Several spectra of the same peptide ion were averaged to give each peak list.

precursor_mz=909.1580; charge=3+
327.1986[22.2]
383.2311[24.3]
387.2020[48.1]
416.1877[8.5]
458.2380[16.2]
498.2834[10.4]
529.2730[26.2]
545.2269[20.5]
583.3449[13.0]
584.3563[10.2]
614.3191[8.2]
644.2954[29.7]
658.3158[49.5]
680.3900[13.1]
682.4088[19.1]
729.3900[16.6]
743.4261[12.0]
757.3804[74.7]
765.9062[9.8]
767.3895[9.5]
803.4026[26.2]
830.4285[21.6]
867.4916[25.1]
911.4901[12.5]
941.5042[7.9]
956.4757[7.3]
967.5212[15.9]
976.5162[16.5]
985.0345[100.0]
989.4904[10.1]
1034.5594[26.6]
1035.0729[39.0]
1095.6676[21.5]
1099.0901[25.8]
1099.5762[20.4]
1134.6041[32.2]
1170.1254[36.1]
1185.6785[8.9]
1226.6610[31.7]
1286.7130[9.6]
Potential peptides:
1. LC[+57.0215]LAAEVPLVESGTTGFLGQVTVHVK - confident, 99%
Modifications: carbamidomethylation on C2
Molecular formula: C122H201N31O37S
Monoisotopic mass: 2724.4520 Da
Bonds covered: 13 of 25
Order not shown by the fragments: L1-C2, P8-L9, S12-L18, G19-Q20, T22-V23, H24-K26
Interpreted peaks: y19 2+ at 985.0345; b7 at 757.3804; b6 at 658.3158; b3 at 387.2020; y20 2+ 13C at 1035.0729; y23 2+ at 1170.1254; y22 2+ at 1134.6041; y24 2+ at 1226.6610; y20 2+ at 1034.5594; b5 at 529.2730; y21 2+ at 1099.0901; y8 at 867.4916; y3 at 383.2311; y16 2+ at 830.4285; y21 2+ 13C at 1099.5762; y6 at 682.4088; a7 at 729.3900; y19-NH3 2+ at 976.5162; b4 at 458.2380; b9 at 967.5212; y5 at 583.3449; y5 13C at 584.3563; y15 2+ at 765.9062; int. C[+57.0215]LAA at 416.1877

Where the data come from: Sample: Zea mays. Which fragmentation method? CID.